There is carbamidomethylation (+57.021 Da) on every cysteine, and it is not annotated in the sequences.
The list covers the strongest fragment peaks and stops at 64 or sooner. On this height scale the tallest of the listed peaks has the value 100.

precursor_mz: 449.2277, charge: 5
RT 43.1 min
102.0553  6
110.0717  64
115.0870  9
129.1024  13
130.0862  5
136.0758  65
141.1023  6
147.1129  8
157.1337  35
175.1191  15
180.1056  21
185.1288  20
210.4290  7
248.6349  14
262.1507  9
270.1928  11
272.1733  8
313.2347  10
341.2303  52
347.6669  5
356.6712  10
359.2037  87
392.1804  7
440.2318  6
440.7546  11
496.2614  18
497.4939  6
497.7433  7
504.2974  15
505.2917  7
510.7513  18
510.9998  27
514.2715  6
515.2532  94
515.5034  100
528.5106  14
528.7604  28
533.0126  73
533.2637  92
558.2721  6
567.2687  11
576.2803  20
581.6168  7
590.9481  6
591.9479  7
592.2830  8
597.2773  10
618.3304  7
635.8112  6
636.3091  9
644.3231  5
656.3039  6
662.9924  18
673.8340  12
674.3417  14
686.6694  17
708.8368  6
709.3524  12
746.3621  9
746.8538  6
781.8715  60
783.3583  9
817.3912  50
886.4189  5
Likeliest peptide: LAAGRPFNTYPRADTDHPSR, probability 0.90
Modified residues: none; Molecular formula: C97H148N32O30; Calculated monoisotopic mass: 2241.1039 Da; Mass error: -0.8 ppm; Matched intensity: 33%; Bond coverage: 9 of 19; Source protein: Serine/threonine-protein kinase PAK 4 (PAK4, O96013); Protein positions: 199-218; Taxon: Homo sapiens; Residues the ladder does not order: L1-A2, G4-R5, P6-Y10, P11-D14, T15-D16
Peak annotations: {"H immonium": 110.0717, "Y immonium": 136.0758, "a2": 157.1337, "y1": 175.1191, "y3++": 180.1056, "b2": 185.1288, "y4++": 248.6349, "y2": 262.1507, "y6-H2O++": 347.6669, "y6++": 356.6712, "y3": 359.2037, "y4": 496.2614, "y10++": 576.2803, "y15+++": 591.9479, "y15+++ isotope": 592.2830, "int PRADTD": 656.3039, "y17+++": 662.9924, "y18+++": 686.6694}

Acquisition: Sample source (organism): Homo sapiens. Sample conditions: material: cultured breast cancer cells. Digestion protease: trypsin. Fragmented by HCD.